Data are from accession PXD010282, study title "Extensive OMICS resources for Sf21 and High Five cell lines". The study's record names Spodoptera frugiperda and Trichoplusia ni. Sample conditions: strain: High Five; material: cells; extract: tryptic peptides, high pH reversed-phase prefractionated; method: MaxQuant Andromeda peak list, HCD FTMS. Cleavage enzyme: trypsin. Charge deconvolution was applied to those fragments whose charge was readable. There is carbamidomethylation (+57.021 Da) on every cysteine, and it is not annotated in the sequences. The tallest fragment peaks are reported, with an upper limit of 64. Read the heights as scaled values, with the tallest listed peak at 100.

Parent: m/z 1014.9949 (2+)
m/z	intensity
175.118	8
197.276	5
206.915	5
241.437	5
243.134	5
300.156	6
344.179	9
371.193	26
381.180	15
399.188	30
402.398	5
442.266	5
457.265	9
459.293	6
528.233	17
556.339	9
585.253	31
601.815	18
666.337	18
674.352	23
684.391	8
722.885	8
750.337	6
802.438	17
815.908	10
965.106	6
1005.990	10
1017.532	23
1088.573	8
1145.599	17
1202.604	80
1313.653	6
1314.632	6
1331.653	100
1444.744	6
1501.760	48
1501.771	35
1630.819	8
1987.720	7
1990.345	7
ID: (pyro)-QSSLEGIEGGASQKGEELAR - 99%
Calculated monoisotopic mass: 2027.9760 Da
Cleavages seen: 11 of 19
From protein: Ecotropic viral integration site 5 ortholog isoform X1 (LOC113495583, A0A7E5VPF0)
Precursor neutral mass: 2027.975 Da
Residues the ladder does not order: Q1-L4, S12-Q13, G15-A19
Assignments: 175.118: y1; 243.134: LE internal; 300.156: LEG internal; 371.193: a4; 381.180: b4-18; 399.188: b4; 528.233: b5; 585.253: b6; 601.815: y12^2+; 666.337: y13^2+; 674.352: y6; 722.885: y14^2+; 802.438: y7; 815.908: y16^2+; 1005.990: precursor-18^2+; 1017.532: y9; 1088.573: y10; 1145.599: y11; 1202.604: y12; 1313.653: y13-18; 1314.632: y13-17; 1331.653: y13; 1444.744: y14; 1501.760: y15; 1630.819: y16